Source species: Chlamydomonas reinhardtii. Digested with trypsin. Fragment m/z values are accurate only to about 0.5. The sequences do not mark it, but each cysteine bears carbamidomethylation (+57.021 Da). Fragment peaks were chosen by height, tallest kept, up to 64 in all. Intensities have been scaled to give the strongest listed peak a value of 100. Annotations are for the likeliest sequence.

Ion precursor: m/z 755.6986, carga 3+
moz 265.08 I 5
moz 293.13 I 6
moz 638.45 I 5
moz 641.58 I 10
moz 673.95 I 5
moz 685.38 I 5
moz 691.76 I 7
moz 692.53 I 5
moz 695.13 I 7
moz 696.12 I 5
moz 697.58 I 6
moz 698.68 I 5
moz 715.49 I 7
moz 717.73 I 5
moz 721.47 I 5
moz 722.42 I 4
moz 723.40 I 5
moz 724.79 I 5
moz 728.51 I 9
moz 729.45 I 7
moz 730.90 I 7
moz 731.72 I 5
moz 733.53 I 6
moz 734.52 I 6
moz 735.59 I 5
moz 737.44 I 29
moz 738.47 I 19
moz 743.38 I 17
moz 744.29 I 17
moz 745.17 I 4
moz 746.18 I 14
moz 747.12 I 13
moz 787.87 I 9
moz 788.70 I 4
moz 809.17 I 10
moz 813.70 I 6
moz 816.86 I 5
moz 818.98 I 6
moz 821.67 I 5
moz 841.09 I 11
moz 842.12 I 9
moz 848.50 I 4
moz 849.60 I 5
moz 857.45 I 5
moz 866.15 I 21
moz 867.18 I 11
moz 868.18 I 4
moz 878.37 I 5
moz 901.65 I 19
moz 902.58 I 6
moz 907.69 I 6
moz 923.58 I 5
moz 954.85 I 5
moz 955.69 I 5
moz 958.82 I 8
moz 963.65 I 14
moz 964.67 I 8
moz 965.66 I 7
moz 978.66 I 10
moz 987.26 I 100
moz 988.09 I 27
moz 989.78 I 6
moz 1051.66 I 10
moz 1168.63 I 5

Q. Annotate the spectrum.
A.
ion	m/z
y10++	638.45
y11++ +L	695.13
y13++ +VE	809.17
y14++ +N	866.15
y15++ +A	901.65
y16++ +N	958.82
y17++ +G	987.26
y18++ +E	1051.66
b2 +YE	293.13
a2	265.08

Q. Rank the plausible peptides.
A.
1. YEGNANVELYEGLLM[+15.9949]LQHR	0.99

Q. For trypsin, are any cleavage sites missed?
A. Missed cleavages: none.

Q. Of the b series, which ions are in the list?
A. b2.

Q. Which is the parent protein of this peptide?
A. amidophosphoribosyltransferase (CHLRE_05g234638v5, A0A2K3DSL4), residues 89 to 107.

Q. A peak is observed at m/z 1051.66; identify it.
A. The identity of the m/z 1051.66 peak is y18++: the last 18 residues (EGNANVELYEGLLMLQHR), charge 2+.